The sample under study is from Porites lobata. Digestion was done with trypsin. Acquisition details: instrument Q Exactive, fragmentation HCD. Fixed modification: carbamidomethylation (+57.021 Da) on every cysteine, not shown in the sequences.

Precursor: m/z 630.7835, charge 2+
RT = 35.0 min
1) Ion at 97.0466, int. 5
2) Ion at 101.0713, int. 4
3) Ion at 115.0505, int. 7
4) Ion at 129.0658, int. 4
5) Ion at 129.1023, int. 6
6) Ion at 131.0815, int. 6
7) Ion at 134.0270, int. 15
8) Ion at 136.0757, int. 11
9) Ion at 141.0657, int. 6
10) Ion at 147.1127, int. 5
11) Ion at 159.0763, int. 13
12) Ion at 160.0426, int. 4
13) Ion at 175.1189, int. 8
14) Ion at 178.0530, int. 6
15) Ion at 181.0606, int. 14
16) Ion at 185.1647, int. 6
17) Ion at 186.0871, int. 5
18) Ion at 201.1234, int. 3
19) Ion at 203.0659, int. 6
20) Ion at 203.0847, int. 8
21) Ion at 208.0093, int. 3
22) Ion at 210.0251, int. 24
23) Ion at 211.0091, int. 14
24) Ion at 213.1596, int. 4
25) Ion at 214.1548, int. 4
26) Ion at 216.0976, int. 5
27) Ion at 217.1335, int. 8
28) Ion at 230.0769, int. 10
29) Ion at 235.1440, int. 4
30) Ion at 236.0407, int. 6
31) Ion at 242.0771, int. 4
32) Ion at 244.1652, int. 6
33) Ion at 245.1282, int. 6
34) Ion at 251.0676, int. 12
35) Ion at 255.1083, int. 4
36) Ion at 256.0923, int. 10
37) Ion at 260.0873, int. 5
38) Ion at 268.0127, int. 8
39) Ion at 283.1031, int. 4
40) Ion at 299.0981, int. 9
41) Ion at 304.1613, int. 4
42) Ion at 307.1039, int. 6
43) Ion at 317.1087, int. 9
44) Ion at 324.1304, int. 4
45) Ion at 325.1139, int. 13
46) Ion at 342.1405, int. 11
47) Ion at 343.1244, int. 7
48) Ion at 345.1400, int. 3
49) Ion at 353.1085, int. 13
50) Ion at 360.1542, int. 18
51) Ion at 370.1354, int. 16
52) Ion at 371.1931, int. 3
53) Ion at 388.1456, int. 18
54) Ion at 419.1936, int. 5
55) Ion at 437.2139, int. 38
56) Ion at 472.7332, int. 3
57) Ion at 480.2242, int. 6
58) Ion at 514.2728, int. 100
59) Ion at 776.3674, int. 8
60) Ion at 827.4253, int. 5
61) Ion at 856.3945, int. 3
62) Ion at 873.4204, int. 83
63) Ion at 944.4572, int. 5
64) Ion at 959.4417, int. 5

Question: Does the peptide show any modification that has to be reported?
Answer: Negative.

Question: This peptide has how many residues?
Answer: It has 12 residues.

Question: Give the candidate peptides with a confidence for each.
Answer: GGDSAPFDPQNR - confident

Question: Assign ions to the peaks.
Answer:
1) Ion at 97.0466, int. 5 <unknown>
2) Ion at 101.0713, int. 4 <Imm-Q>
3) Ion at 115.0505, int. 7 <b2>
4) Ion at 129.0658, int. 4 <unknown>
5) Ion at 129.1023, int. 6 <unknown>
6) Ion at 131.0815, int. 6 <int. SA-CO>
7) Ion at 134.0270, int. 15 <unknown>
8) Ion at 136.0757, int. 11 <unknown>
9) Ion at 141.0657, int. 6 <int. SA-H2O>
10) Ion at 147.1127, int. 5 <unknown>
11) Ion at 159.0763, int. 13 <int. SA>
12) Ion at 160.0426, int. 4 <unknown>
13) Ion at 175.1189, int. 8 <y1>
14) Ion at 178.0530, int. 6 <unknown>
15) Ion at 181.0606, int. 14 <unknown>
16) Ion at 185.1647, int. 6 <unknown>
17) Ion at 186.0871, int. 5 <unknown>
18) Ion at 201.1234, int. 3 <unknown>
19) Ion at 203.0659, int. 6 <int. DS>
20) Ion at 203.0847, int. 8 <unknown>
21) Ion at 208.0093, int. 3 <unknown>
22) Ion at 210.0251, int. 24 <unknown>
23) Ion at 211.0091, int. 14 <unknown>
24) Ion at 213.1596, int. 4 <unknown>
25) Ion at 214.1548, int. 4 <unknown>
26) Ion at 216.0976, int. 5 <unknown>
27) Ion at 217.1335, int. 8 <int. PF-CO>
28) Ion at 230.0769, int. 10 <b3>
29) Ion at 235.1440, int. 4 <unknown>
30) Ion at 236.0407, int. 6 <unknown>
31) Ion at 242.0771, int. 4 <int. GDS-H2O>
32) Ion at 244.1652, int. 6 <unknown>
33) Ion at 245.1282, int. 6 <int. PF>
34) Ion at 251.0676, int. 12 <unknown>
35) Ion at 255.1083, int. 4 <unknown>
36) Ion at 256.0923, int. 10 <unknown>
37) Ion at 260.0873, int. 5 <int. GDS>
38) Ion at 268.0127, int. 8 <unknown>
39) Ion at 283.1031, int. 4 <unknown>
40) Ion at 299.0981, int. 9 <b4-H2O>
41) Ion at 304.1613, int. 4 <unknown>
42) Ion at 307.1039, int. 6 <unknown>
43) Ion at 317.1087, int. 9 <b4>
44) Ion at 324.1304, int. 4 <unknown>
45) Ion at 325.1139, int. 13 <unknown>
46) Ion at 342.1405, int. 11 <unknown>
47) Ion at 343.1244, int. 7 <unknown>
48) Ion at 345.1400, int. 3 <unknown>
49) Ion at 353.1085, int. 13 <unknown>
50) Ion at 360.1542, int. 18 <int. PFD>
51) Ion at 370.1354, int. 16 <b5-H2O>
52) Ion at 371.1931, int. 3 <unknown>
53) Ion at 388.1456, int. 18 <b5>
54) Ion at 419.1936, int. 5 <unknown>
55) Ion at 437.2139, int. 38 <y7^2+>
56) Ion at 472.7332, int. 3 <y8^2+>
57) Ion at 480.2242, int. 6 <unknown>
58) Ion at 514.2728, int. 100 <y4>
59) Ion at 776.3674, int. 8 <y6>
60) Ion at 827.4253, int. 5 <unknown>
61) Ion at 856.3945, int. 3 <y7-NH3>
62) Ion at 873.4204, int. 83 <y7>
63) Ion at 944.4572, int. 5 <y8>
64) Ion at 959.4417, int. 5 <unknown>

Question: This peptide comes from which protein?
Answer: Tyrosinase copper-binding domain-containing protein (PLOB_00027709, A0ABN8NRX3), residues 552 to 563.

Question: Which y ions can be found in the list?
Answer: y1, y4, y6, y7 and y8.